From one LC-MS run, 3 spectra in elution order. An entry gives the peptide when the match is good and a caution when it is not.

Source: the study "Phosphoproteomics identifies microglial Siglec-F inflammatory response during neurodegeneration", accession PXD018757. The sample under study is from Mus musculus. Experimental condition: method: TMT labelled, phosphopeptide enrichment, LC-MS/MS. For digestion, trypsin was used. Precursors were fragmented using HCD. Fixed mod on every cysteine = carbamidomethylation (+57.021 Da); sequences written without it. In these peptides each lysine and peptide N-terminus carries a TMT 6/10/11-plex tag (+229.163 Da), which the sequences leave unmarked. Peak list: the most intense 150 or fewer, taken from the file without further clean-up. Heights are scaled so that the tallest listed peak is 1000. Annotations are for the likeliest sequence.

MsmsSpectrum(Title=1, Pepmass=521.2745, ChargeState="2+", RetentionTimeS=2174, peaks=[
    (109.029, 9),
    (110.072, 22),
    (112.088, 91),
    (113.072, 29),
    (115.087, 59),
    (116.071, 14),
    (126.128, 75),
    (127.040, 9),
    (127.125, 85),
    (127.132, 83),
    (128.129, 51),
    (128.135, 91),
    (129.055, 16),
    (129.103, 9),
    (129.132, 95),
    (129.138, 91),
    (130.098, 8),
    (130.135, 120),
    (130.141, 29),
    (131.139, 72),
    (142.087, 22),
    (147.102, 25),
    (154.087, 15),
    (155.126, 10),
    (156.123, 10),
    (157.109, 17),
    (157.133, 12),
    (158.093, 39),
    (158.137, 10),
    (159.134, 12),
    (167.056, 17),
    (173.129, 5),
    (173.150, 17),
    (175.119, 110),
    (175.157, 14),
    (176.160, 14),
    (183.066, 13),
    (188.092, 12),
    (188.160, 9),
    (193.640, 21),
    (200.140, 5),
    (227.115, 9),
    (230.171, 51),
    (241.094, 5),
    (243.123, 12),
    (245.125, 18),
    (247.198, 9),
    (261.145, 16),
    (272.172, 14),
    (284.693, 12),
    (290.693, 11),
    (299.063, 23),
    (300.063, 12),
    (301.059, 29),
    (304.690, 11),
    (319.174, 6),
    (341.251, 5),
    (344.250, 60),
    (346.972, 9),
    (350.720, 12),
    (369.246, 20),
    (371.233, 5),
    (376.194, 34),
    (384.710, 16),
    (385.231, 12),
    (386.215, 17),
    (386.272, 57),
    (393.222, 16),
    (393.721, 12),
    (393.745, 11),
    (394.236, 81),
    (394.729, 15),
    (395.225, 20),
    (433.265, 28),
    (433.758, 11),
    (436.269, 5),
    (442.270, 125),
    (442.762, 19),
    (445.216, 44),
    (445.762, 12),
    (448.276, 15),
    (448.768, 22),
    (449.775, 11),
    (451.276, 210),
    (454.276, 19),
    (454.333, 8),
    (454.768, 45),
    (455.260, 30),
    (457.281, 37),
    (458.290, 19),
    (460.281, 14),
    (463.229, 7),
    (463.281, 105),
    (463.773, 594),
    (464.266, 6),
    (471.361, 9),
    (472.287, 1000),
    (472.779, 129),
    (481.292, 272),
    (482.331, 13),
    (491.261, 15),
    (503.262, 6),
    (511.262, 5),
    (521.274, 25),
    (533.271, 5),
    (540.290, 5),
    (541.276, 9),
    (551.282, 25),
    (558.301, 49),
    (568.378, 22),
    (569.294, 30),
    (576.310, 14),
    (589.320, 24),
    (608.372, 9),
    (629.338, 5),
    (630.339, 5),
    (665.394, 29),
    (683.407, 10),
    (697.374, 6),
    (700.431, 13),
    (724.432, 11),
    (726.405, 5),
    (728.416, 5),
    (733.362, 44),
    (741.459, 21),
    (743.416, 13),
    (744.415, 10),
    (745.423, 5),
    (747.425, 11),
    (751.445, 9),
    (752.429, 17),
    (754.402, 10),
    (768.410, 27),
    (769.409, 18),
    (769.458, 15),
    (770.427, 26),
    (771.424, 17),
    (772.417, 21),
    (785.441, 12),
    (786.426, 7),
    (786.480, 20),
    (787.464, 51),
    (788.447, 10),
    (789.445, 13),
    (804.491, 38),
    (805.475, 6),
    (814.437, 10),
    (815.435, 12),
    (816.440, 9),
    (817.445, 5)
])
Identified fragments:
112.09 → Imm-R-NH3
126.13 → reporter ion
127.13 → reporter ion
127.13 → reporter ion
128.13 → reporter ion
128.14 → reporter ion
129.13 → reporter ion
129.14 → reporter ion
130.14 → reporter ion
130.14 → reporter ion
131.14 → reporter ion
157.11 → y1-H2O
158.09 → y1-NH3
175.12 → y1
230.17 → tag ion
245.13 → y2-NH3
319.17 → y3
376.19 → y4
385.23 → b6-H3PO4^2
386.27 → b1
445.22 → y5-H3PO4
471.36 → a2
472.29 → p-H3PO4^2
482.33 → b2-NH3
521.27 → p^2
558.30 → y6-H3PO4
568.38 → b3-H3PO4
769.46 → b6-H3PO4
Top hit: RLS[Phospho]GGSR, 70%; or RLSGGS[Phospho]R, 10%
The site of the modification is ambiguous.

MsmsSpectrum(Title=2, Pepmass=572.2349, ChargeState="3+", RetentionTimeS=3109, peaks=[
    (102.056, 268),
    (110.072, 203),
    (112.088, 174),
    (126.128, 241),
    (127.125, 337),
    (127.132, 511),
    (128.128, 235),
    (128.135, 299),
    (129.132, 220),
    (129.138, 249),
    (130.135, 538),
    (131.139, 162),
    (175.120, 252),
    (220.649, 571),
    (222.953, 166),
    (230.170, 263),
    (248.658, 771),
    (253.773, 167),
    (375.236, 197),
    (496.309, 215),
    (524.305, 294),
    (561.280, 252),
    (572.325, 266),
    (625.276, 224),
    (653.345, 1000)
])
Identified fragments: nothing assigned
Top hit: unidentified

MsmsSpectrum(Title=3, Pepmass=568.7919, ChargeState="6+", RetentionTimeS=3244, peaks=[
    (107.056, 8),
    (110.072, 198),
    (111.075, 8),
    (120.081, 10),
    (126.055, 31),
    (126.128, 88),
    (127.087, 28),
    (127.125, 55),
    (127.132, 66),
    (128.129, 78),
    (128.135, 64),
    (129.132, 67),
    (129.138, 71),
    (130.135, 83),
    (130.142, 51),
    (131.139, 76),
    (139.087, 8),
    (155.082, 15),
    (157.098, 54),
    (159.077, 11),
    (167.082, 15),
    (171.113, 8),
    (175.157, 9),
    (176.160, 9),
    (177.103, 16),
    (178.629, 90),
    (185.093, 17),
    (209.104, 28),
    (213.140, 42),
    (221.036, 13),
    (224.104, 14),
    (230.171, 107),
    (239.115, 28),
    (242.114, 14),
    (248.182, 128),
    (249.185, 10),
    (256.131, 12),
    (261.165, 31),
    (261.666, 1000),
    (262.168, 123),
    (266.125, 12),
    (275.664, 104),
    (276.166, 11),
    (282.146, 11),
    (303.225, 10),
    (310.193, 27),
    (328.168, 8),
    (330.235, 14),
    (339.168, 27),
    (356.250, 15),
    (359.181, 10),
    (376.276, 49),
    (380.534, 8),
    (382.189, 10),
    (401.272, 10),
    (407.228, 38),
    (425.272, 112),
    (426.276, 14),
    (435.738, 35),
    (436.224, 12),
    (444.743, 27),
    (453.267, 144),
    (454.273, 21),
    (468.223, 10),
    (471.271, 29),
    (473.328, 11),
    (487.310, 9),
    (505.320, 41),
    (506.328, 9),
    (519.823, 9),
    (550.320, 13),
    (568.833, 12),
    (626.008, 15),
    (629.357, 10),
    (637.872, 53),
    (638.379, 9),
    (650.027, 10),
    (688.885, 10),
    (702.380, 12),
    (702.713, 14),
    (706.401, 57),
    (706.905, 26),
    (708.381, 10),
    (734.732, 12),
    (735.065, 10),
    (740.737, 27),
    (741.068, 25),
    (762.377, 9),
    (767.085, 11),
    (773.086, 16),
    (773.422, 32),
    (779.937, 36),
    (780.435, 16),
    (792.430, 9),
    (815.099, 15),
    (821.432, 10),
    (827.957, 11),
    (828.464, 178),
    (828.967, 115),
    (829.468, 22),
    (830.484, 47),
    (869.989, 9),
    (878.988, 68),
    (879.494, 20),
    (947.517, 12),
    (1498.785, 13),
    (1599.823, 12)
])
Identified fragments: nothing assigned
Top hit: no confident match